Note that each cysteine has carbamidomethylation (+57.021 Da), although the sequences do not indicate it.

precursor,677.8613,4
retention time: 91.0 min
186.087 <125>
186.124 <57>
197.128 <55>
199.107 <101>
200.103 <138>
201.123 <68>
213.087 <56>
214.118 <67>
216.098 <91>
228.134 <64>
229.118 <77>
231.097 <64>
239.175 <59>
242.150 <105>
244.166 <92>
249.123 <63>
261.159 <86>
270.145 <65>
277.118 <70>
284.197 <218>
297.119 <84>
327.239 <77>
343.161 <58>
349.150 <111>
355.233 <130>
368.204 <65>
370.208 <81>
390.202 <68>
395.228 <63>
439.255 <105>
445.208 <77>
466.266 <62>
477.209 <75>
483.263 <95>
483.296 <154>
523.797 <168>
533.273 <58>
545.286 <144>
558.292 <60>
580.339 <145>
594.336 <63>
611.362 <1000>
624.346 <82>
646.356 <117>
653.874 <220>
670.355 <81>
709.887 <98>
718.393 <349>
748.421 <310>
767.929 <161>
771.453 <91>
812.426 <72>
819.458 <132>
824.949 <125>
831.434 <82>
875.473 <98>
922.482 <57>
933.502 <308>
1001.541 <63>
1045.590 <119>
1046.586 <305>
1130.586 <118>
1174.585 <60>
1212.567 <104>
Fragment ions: 244.166: y(2) +PK, 611.362: y(5) +PNR, 748.421: y(6) +H, 819.458: y(7) +A, 933.502: y(8) +N, 1046.586: y(9) +L, 523.797: y(9)^2, 580.339: y(10)^2 +L, 653.874: y(11)^2 +F, 718.393: y(12)^2 +E, 767.929: y(13)^2 +V, 824.949: y(14)^2 +N, 875.473: y(15)^2 +T, 284.197: b(3) +IGL, 355.233: b(4) +A, 483.296: b(5) +Q, 646.356: b(6) +Y, 831.434: b(8) +GQ, 1174.585: b(11) +QTN, 594.336: y(5)-NH3, 709.887: y(12)-NH3^2, 466.266: b(5)-NH3, 327.239: a(4), 186.087: GQ internal, 186.124: NV-CO internal, 200.103: AQ internal, 201.123: VE-CO internal, 214.118: NV internal, 216.098: TN internal, 228.134: LN internal, 229.118: VE internal, 242.150: GLA internal, 249.123: EF-CO internal, 261.159: FL internal, 277.118: EF internal, 343.161: NVE internal, 349.150: QYG internal, 368.204: PNR internal, 370.208: GLAQ internal, 390.202: EFL internal, 477.209: QYGQ internal
Assignment: IGLAQYGQQTNVEFLLNAHPNRPK (99%)
Modifications: none; Elemental formula: C121H190N36O35; Error: -1.2 ppm; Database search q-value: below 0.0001; Taxon: Dicentrarchus labrax; Observed mass: 2707.416 Da; Residues the ladder does not order: I1-L3, G7-Q8, P20-R22, P23-K24

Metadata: The sample derives from Dicentrarchus labrax. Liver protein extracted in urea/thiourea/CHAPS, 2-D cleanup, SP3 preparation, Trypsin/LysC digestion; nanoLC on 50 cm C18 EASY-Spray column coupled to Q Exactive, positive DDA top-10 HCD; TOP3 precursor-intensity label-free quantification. Conditions of this sample: material: liver; time: 85 days of feeding. Digestion protease: trypsin. Tandem mass spectra were obtained on Q Exactive.